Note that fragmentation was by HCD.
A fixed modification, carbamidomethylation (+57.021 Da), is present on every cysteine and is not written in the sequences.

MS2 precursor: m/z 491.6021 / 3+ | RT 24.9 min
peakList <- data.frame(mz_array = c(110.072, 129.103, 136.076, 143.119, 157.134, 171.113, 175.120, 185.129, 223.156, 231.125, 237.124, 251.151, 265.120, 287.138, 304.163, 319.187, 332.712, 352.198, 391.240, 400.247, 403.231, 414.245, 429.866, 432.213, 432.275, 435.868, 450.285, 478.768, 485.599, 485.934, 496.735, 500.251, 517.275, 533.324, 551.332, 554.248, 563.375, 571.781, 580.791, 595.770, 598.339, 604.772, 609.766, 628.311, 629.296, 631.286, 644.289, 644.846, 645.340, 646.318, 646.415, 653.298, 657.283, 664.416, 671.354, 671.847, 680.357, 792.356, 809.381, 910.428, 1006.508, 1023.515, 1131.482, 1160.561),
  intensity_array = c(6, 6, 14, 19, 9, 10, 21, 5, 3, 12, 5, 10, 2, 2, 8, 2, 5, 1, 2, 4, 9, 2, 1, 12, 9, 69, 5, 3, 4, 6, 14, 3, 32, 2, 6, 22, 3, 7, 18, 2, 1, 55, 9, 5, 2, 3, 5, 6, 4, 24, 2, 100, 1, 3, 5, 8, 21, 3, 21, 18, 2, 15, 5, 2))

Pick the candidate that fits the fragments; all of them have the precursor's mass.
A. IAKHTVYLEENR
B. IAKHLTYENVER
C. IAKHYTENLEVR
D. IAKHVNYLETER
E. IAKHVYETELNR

Candidate B, IAKHLTYENVER. For the b and y ions, the match counts are 9 for A, 17 for B, 9 for C, 9 for D and 8 for E.

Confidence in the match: secure
Matched peaks: y1 (175.12); y2 (304.16); y3 (403.23); y4 (517.28); y5 (646.32); y6 (809.38); y7 (910.43); y8 (1023.52); y9++ (580.79); y11++ (680.36); b2 (185.13); b4 (450.29); b5 (563.38); b6 (664.42); b6++ (332.71); b7++ (414.25); b8++ (478.77); y2-NH3 (287.14); y4-NH3 (500.25); y5-H2O (628.31); y5-NH3 (629.30); y6-NH3 (792.36); y9-H2O++ (571.78); y11-H2O++ (671.35); y11-NH3++ (671.85); b4-H2O (432.28); a2 (157.13); precursor-H2O+++ (485.60); internal HL-CO (223.16); internal TY-CO (237.12); internal HL (251.15); internal TY (265.12); internal HLT (352.20); immonium H (110.07); immonium Y (136.08); precursor-H2O+++ M+1 (485.93)